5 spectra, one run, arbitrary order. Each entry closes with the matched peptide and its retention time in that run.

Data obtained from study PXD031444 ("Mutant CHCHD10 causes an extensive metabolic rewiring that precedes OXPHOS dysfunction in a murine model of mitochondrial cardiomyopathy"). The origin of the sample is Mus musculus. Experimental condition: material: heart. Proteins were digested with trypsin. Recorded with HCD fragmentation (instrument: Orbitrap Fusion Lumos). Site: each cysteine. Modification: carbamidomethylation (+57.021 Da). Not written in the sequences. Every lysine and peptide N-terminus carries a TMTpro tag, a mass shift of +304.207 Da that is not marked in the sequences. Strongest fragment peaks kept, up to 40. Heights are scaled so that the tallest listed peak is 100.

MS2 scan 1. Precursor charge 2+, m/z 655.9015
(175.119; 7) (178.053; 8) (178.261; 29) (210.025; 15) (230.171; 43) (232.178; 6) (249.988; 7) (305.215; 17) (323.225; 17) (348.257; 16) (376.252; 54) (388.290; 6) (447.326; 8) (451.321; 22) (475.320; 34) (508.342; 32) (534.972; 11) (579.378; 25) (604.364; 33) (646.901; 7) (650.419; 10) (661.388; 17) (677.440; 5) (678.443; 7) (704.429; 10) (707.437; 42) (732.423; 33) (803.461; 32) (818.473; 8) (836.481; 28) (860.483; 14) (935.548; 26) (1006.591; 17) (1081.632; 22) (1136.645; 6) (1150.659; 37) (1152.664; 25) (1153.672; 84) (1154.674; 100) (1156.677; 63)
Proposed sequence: AVEGAAGK (0.99)
Interpreted peaks: 376.252 -> b1; 707.437 -> y5; 475.320 -> b2; 732.423 -> b5; 604.364 -> b3; 508.342 -> y2; 803.461 -> b6; 836.481 -> y6; 935.548 -> y7; 579.378 -> y3; 451.321 -> y1; 661.388 -> b4; 305.215 -> intact tag; 348.257 -> a1; 860.483 -> b7; 704.429 -> a5; 650.419 -> y4; 818.473 -> y6-H2O; 447.326 -> a2; 646.901 -> prec-H2O++
Retention time: 23.3 min

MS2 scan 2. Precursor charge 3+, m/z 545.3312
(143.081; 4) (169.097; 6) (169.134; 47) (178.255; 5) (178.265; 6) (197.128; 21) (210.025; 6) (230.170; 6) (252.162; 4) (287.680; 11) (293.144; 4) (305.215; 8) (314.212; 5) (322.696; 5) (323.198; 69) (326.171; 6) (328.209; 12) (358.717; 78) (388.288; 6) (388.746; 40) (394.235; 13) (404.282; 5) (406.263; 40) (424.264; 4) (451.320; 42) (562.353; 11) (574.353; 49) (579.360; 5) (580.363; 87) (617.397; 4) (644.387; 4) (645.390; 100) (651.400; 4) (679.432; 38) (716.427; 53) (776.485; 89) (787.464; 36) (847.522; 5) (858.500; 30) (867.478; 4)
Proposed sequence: TPAAAAAPVEK (0.99)
Interpreted peaks: 645.390 -> b4; 776.485 -> y4; 580.363 -> y2; 716.427 -> b5; 574.353 -> b3; 169.134 -> int. PV-CO; 451.320 -> y1; 406.263 -> b1; 388.746 -> y4++; 679.432 -> y3; 787.464 -> b6; 858.500 -> b7; 197.128 -> int. PV; 562.353 -> y2-H2O; 305.215 -> intact tag; 169.097 -> int. PA; 326.171 -> int. PVE; 847.522 -> y5; 617.397 -> a4; 424.264 -> y5++; 143.081 -> int. AA
Retention time: 35.2 min

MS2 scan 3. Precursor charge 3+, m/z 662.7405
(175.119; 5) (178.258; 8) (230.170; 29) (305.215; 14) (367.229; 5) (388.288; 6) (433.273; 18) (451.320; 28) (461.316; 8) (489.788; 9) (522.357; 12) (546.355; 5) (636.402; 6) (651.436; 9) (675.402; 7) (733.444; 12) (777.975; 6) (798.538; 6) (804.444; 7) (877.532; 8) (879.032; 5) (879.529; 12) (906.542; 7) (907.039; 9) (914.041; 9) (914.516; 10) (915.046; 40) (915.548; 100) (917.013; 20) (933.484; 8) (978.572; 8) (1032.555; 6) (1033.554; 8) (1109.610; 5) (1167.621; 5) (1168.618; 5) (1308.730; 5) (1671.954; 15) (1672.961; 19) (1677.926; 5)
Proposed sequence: QLEEEVKAK (0.99)
Interpreted peaks: 451.320 -> y1; 433.273 -> b1; 305.215 -> intact tag; 522.357 -> y2; 933.484 -> b5; 1033.554 -> b6 iso1; 675.402 -> b3; 804.444 -> b4; 1032.555 -> b6; 546.355 -> b2
Retention time: 45.4 min

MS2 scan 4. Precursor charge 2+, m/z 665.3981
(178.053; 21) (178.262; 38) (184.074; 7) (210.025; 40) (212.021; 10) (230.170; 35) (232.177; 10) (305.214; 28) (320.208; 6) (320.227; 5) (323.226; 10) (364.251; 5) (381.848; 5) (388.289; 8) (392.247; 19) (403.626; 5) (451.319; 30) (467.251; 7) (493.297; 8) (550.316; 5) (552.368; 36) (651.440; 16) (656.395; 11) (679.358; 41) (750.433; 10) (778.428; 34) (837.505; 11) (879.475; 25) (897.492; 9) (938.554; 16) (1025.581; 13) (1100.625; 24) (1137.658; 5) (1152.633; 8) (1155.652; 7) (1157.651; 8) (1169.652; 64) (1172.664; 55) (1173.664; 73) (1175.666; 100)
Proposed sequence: STGEVTK (0.99)
Interpreted peaks: 679.358 -> b4; 552.368 -> y2; 778.428 -> b5; 451.319 -> y1; 305.214 -> intact tag; 879.475 -> b6; 392.247 -> b1; 651.440 -> y3; 938.554 -> y6; 656.395 -> prec-H2O++; 837.505 -> y5; 750.433 -> a5; 493.297 -> b2; 550.316 -> b3; 364.251 -> a1
Retention time: 21.0 min

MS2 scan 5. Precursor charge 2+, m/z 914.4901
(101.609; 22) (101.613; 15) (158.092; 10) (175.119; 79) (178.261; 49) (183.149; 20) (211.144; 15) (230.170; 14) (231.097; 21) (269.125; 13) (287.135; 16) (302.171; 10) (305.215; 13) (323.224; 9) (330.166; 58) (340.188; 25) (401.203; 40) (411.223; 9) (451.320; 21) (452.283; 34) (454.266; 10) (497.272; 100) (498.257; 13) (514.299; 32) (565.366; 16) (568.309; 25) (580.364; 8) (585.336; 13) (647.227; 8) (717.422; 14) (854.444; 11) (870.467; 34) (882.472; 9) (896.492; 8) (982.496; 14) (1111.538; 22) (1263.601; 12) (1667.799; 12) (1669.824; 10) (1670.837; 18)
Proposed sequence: FICEQEHEK (0.90)
Interpreted peaks: 452.283 -> b1; 1111.538 -> b6; 451.320 -> y1; 565.366 -> b2; 982.496 -> b5; 717.422 -> y3; 305.215 -> intact tag; 1263.601 -> y7; 854.444 -> b4; 580.364 -> y2
Retention time: 35.5 min